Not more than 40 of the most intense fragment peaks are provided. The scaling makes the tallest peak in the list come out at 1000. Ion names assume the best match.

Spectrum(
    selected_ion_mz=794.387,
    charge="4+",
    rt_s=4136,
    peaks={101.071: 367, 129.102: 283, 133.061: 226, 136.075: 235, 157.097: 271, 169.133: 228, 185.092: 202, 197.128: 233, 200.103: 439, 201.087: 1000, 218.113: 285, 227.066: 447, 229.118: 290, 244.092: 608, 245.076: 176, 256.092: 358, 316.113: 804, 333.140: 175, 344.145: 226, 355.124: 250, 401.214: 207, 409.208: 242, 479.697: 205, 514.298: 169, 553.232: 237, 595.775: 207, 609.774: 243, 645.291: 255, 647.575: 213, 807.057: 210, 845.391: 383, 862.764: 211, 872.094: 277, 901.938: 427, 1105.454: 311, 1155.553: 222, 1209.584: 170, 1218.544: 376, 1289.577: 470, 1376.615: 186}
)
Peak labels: 218.113 (y_2 +QA), 333.140 (y_3 +D), 185.092 (b_2 +SP), 479.697 (b_8^2), 1105.454 (b_9 +F), 553.232 (b_9^2), 1218.544 (b_10 +L), 609.774 (b_10^2), 1289.577 (b_11 +A), 645.291 (b_11^2), 1376.615 (b_12 +S), 845.391 (b_14^2 +K[+114.0429]A), 901.938 (b_15^2 +L), 1209.584 (b_21^2), 872.094 (b_23^3 +PV), 200.103 (y_2-H2O), 201.087 (y_2-NH3), 316.113 (y_3-NH3), 157.097 (a_2), 169.133 (int PV-CO), 197.128 (int PV), 227.066 (int ED-H2O), 229.118 (int VE), 244.092 (int DQ), 245.076 (int ED), 344.145 (int VED), 401.214 (int ASK[+114.0429]), 409.208 (int PDPV), 514.298 (int LASK[+114.0429]), 101.071 (immonium Q), 136.075 (immonium Y)
Assignment: SPYQEHTDFLASK[+114.0429]ALSTSKPDPVVEDQA, probability 90%
Observed mass: 3173.519 Da

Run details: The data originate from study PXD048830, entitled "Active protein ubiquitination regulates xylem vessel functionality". Species sampled: Arabidopsis thaliana. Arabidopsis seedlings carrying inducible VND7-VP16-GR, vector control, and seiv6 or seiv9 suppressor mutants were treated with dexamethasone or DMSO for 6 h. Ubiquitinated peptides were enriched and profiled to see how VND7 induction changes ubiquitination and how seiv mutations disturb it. Sample conditions: material: seedling; treatment: dexamethasone (DEX); dose: 10 uM; time: 6 h; medium: Murashige and Skoog medium; extract: ubiquitin remnant (K-ε-GG) peptide immunoprecipitation. The peptides result from digestion with trypsin. Instrument = Q Exactive Plus; fragmentation = HCD.